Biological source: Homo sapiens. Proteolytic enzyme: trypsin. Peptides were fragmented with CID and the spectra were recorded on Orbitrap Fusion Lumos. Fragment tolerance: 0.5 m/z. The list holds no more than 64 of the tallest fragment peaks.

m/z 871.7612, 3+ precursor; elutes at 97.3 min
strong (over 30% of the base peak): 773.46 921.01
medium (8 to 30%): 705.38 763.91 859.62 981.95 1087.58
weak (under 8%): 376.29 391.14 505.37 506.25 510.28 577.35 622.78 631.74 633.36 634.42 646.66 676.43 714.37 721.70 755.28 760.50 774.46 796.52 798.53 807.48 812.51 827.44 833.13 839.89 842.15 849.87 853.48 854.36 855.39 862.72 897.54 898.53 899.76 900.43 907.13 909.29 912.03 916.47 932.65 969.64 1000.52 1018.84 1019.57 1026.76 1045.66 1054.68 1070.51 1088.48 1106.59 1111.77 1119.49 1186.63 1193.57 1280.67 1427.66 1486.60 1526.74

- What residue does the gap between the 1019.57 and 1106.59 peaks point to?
  The two peaks differ by 87.02; this matches serine (S), residue mass 87.03.

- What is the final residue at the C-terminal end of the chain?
  Arginine (R).

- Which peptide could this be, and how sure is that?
  [+229.1629]-VSSEQVC[+57.0215]SSSFVSQVPVADSER (prob. 99%)

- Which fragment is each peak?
  - b15^2+, 921.01
- y7, 773.46
- b11-18^2+, 705.38
- b12^2+, 763.91
- y10, 1087.58
- b6, 859.62
- b13^2+, 807.48
- y7 13C, 774.46
- y5, 577.35
- b18^2+, 1054.68
- b11^2+, 714.37
- y9, 1000.52
- b7, 1019.57
- b15-18^2+, 912.03
- y11, 1186.63
- y4, 506.25
- b10, 1280.67
- b5, 760.50
- b9, 1193.57
- b11, 1427.66
- y6, 676.43
- b12, 1526.74
- b8, 1106.59
- y10 13C, 1088.48
- b16^2+, 969.64